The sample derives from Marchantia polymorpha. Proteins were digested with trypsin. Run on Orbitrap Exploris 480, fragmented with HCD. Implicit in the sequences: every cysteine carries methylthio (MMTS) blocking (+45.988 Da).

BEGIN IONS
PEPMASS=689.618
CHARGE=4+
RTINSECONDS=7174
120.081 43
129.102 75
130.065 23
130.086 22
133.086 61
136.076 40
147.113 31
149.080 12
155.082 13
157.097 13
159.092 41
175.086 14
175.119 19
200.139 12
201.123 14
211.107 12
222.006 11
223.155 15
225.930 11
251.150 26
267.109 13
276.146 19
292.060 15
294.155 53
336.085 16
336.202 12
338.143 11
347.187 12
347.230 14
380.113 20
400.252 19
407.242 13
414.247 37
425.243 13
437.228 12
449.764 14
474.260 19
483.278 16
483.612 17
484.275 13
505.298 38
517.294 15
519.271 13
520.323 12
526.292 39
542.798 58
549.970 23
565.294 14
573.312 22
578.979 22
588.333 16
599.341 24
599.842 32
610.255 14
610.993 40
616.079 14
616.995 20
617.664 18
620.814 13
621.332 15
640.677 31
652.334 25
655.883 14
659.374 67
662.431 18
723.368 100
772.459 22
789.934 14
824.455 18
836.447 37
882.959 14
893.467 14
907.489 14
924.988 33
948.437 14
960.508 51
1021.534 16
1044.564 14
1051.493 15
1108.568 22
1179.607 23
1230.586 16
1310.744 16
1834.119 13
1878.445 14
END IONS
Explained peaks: 129.102 = a2, 130.086 = y1-17, 147.113 = y1, 157.097 = b2, 201.123 = int. SI, 223.155 = int. HI-28, 251.150 = int. HI, 267.109 = int. HE, 276.146 = b3-18, 294.155 = b3, 338.143 = int. HEA, 347.230 = y3, 407.242 = b4, 414.247 = b8^2, 449.764 = b9^2, 483.278 = b14^3, 483.612 = b14^3 iso1, 505.298 = y5, 520.323 = b5, 526.292 = b15^3, 542.798 = b11^2, 549.970 = b16^3, 578.979 = b17^3, 588.333 = y6-64, 599.341 = b12^2, 599.842 = b12^2 iso1, 616.995 = b18^3, 640.677 = b19^3, 652.334 = y6, 655.883 = b13^2, 659.374 = y7-64, 723.368 = y7, 772.459 = y8-64, 824.455 = b16^2, 836.447 = y8, 907.489 = y9, 924.988 = b18^2, 960.508 = b19^2, 1021.534 = y10, 1044.564 = y11-64, 1108.568 = y11, 1179.607 = y12, 1310.744 = b13
Proposed peptide: GVHILGLHAADLIHEASNAIAM[Oxidation]GTSIK - firm, 99%
Molecular formula: C120H199N35O37S | Monoisotopic mass: 2754.4487 Da | Share of listed intensity explained: 61% | Bond coverage: 20 of 26 | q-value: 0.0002 | Protein: Dihydrolipoyl dehydrogenase (AXG93_369s1030, A0A176VSI1) | Location: 514-540 | Measured neutral mass: 2754.443 Da | Termini: one end was not made by the enzyme | Stretches of unproven order: G1-V2, G6-H8, A10-D11, G23-T24, S25-I26